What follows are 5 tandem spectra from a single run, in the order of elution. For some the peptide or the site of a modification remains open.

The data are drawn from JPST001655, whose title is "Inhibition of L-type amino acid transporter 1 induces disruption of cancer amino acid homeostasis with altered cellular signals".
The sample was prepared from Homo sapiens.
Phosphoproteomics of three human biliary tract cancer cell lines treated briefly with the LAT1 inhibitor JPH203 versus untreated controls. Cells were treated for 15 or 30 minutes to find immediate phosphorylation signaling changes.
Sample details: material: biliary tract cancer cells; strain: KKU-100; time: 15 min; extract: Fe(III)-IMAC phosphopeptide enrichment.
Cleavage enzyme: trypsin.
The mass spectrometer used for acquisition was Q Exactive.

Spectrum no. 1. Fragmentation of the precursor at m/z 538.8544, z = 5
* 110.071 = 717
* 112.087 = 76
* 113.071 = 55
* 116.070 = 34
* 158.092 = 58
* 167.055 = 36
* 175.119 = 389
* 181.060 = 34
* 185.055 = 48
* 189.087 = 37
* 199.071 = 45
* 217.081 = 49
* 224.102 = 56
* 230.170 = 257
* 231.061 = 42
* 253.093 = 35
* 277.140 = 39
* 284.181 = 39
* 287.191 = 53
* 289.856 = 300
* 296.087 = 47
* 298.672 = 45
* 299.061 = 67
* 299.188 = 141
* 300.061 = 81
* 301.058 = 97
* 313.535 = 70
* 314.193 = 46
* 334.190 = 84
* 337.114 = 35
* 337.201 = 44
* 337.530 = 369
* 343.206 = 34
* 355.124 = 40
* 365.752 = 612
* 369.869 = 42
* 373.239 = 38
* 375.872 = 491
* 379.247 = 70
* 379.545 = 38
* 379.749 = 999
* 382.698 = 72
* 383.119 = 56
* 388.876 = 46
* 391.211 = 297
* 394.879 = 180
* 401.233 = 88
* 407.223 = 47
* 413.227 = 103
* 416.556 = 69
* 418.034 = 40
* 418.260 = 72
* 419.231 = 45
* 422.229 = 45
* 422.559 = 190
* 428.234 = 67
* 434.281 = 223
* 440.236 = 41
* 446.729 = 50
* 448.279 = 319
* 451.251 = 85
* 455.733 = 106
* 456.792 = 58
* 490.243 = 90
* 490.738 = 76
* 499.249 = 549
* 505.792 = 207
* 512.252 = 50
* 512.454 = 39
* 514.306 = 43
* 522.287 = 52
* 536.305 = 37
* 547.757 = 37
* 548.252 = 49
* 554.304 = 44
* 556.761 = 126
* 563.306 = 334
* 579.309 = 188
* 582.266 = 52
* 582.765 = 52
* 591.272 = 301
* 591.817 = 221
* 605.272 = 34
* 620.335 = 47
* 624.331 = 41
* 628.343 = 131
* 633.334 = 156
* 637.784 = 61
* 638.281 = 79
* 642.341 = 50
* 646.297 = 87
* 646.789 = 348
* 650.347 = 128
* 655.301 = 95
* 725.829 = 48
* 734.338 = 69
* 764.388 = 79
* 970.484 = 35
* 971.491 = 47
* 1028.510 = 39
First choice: [+229.1629]-GNK[+229.1629]HDDGTQS[+79.9663]DSENAGAHRR, 75% / [+229.1629]-GNK[+229.1629]HDDGTQSDS[+79.9663]ENAGAHRR, 20%
Positional isomers that this scan does not fully resolve.
Peak identities (top candidate): H immonium = 110.071; R-17 immonium = 112.087; y1-17 = 158.092; y1 = 175.119; int. SE-28 = 189.087; int. SE-18 = 199.071; int. SE = 217.081; cleaved tag = 230.170; int. DD = 231.061; int. HD = 253.093; b1 = 287.191; y5^2 = 298.672; b4^3 = 299.188; y2-17 = 314.193; y6^2 = 334.190; b5^3 = 337.530; a2 = 373.239; b6^3 = 375.872; b3^2 = 379.749; y7-17^2 = 382.698; y7^2 = 391.211; b7^3 = 394.879; b2 = 401.233; y8-18^2 = 446.729; b4^2 = 448.279; y3-17 = 451.251; y8^2 = 455.733; y9-18^2 = 490.243; y9-17^2 = 490.738; y9^2 = 499.249; b5^2 = 505.792; y4-17 = 522.287; y10-18^2 = 547.757; y10-17^2 = 548.252; b6-18^2 = 554.304; y10^2 = 556.761; b6^2 = 563.306; y5-17 = 579.309; y11-98^2 = 591.272; b7^2 = 591.817; b8-18^2 = 633.334; b8^2 = 642.341; y6-17 = 650.347; y12-98^2 = 655.301; y14-98^2 = 734.338; y7-17 = 764.388

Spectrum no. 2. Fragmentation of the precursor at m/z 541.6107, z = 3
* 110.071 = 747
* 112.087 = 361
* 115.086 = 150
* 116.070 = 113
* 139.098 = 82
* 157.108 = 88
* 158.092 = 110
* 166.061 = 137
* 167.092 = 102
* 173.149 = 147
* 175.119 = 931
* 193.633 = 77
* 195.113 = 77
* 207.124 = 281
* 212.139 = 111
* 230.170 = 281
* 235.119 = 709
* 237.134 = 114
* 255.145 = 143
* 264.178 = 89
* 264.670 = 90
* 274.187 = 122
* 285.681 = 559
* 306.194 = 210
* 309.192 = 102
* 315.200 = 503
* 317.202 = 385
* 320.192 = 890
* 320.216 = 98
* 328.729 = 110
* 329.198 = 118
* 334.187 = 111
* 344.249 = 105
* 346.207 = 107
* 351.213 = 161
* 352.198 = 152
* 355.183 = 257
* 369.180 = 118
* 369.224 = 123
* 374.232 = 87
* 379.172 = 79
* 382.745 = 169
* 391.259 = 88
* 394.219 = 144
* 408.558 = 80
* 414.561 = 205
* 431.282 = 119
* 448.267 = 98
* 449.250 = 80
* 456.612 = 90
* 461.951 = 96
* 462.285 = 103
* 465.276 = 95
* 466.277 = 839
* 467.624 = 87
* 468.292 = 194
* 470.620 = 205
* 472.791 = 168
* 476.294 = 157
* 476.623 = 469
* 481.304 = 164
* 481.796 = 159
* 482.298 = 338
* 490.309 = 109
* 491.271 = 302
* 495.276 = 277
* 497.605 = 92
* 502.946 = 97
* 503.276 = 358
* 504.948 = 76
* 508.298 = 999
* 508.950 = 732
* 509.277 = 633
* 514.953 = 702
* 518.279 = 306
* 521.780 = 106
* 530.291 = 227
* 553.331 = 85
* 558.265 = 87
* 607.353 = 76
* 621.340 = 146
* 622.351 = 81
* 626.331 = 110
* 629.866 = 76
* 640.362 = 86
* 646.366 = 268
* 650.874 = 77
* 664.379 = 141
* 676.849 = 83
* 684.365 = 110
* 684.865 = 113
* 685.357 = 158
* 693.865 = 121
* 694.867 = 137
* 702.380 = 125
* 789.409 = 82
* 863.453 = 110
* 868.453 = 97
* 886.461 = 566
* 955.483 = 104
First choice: [+229.1629]-SPRS[+79.9663]PSGHPHVR, 99%
Peak identities: H immonium = 110.071; R-17 immonium = 112.087; y1-18 = 157.108; y1-17 = 158.092; y1 = 175.119; cleaved tag = 230.170; y2 = 274.187; b3^2 = 285.681; b1 = 317.202; b4-98^2 = 320.192; int. PHV = 334.187; b4^2 = 369.180; int. PSGH = 379.172; y3-17 = 394.219; y4-17 = 491.271; y4 = 508.298; prec-98^3 = 508.950; b8-98^2 = 509.277; b3-17 = 553.331; b8^2 = 558.265; b10-98^2 = 626.331; y6-17 = 685.357; y6 = 702.380; y7 = 789.409; y8-18 = 868.453; y8 = 886.461; y9-98 = 955.483

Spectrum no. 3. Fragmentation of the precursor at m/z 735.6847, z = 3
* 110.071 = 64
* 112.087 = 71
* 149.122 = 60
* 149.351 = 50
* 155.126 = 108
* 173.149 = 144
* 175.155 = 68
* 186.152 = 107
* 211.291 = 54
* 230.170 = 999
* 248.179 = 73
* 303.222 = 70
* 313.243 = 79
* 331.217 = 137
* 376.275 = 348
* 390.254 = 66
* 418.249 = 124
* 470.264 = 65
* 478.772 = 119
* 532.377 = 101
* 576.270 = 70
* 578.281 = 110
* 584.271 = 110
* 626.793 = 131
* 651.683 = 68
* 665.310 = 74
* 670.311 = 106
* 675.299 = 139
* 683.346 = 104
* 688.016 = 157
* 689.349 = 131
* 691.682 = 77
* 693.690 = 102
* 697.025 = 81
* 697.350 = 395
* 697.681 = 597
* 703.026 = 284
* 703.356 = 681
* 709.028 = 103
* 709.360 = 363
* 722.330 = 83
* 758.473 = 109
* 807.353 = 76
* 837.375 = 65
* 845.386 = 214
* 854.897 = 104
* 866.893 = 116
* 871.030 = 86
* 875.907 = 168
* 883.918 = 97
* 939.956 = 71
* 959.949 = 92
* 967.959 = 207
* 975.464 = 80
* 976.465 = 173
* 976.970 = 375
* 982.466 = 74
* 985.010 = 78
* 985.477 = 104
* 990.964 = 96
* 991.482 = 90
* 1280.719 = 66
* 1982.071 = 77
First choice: [+229.1629]-TSC[+57.0215]SGSGERES[+79.9663]PERK[+229.1629], 95%
Peak identities: R-17 immonium = 112.087; cleaved tag = 230.170; a1 = 303.222; b1 = 331.217; y1 = 376.275; a2 = 390.254; b2 = 418.249; y6-98^2 = 478.772; y2 = 532.377; b9^2 = 576.270; b3 = 578.281; b4 = 665.310; b11-98^2 = 675.299; prec-98^3 = 703.026; prec-98^3 M+1 = 703.356; b5 = 722.330; y4 = 758.473

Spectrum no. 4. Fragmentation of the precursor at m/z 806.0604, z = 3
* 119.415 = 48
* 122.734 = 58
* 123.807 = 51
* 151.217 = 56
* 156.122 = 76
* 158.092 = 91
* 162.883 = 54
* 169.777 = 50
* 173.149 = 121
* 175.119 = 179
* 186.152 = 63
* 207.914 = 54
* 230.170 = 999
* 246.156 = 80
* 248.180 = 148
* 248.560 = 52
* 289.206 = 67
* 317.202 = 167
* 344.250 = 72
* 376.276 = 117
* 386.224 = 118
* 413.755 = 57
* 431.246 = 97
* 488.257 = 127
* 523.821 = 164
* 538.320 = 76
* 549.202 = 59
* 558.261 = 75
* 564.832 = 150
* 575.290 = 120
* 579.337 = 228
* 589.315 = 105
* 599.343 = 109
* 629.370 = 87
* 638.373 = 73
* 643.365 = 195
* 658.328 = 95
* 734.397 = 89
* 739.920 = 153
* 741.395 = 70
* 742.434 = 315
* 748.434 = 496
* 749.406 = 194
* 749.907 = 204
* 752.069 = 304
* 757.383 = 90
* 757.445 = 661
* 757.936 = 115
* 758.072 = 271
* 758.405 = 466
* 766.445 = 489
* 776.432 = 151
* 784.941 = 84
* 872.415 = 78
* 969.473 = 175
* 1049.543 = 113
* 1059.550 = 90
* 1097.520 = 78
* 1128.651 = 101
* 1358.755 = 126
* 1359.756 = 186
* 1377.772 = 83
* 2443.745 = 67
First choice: [+229.1629]-SNTGQK[+229.1629]T[+79.9663]QPDVM[+15.9949]SQNAR, 95%
Peak identities: y1-17 = 158.092; y1 = 175.119; cleaved tag = 230.170; y2 = 246.156; a1 = 289.206; b1 = 317.202; b2 = 431.246; y4 = 488.257; y5-17 = 558.261; y5 = 575.290; b7-98^2 = 579.337; b4 = 589.315; b8-98^2 = 643.365; y6-64 = 658.328; b10-98^2 = 749.406; b10-98^2 M+1 = 749.907; y9-64 = 969.473

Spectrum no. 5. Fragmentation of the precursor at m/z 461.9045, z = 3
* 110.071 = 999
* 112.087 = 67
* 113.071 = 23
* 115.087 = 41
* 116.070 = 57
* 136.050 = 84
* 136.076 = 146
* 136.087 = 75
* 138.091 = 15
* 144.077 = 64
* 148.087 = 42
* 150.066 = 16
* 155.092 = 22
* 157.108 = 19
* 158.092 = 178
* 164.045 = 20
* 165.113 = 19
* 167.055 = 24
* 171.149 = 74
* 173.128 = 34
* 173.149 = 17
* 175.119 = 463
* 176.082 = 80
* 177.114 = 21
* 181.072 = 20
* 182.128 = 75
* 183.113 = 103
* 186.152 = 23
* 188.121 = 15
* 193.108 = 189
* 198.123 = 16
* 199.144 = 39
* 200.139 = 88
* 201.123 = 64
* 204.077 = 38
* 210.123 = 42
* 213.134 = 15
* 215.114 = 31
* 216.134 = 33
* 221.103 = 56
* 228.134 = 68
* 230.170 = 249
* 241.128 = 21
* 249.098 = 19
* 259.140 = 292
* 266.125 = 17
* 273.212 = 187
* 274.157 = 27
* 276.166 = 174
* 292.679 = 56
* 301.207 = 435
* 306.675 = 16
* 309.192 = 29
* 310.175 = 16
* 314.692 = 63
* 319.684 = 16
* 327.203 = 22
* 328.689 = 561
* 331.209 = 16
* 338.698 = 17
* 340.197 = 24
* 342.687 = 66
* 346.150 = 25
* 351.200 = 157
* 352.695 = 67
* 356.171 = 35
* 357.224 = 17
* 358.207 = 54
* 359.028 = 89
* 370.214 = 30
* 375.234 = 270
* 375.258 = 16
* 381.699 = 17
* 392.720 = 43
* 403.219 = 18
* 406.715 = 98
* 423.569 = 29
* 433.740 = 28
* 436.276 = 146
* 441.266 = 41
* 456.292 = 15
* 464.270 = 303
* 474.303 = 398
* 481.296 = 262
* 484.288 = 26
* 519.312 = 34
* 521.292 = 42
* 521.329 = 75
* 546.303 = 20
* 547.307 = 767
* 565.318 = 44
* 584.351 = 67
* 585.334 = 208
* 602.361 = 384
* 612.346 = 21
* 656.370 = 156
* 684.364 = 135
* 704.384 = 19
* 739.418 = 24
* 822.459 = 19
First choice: [+229.1629]-AYT[+79.9663]HQVVTR, 99%
Peak identities: H immonium = 110.071; R-17 immonium = 112.087; Y immonium = 136.076; y1-18 = 157.108; y1-17 = 158.092; int. VV-28 = 171.149; int. VT-28 = 173.128; y1 = 175.119; int. VT-18 = 183.113; y3^2 = 188.121; int. VV = 199.144; int. QV-28 = 200.139; int. VT = 201.123; int. QV = 228.134; cleaved tag = 230.170; y2-17 = 259.140; int. HQ = 266.125; a1 = 273.212; y2 = 276.166; y5-18^2 = 292.679; b1 = 301.207; int. QVV = 327.203; b4-98^2 = 342.687; y3-18 = 357.224; y3-17 = 358.207; y6^2 = 370.214; y3 = 375.234; b5-98^2 = 406.715; a2 = 436.276; y4-18 = 456.292; b2 = 464.270; y4 = 474.303; b3-98 = 547.307; y5-18 = 584.351; y5-17 = 585.334; y5 = 602.361; b4-98 = 684.364; y6 = 739.418; y7-98 = 822.459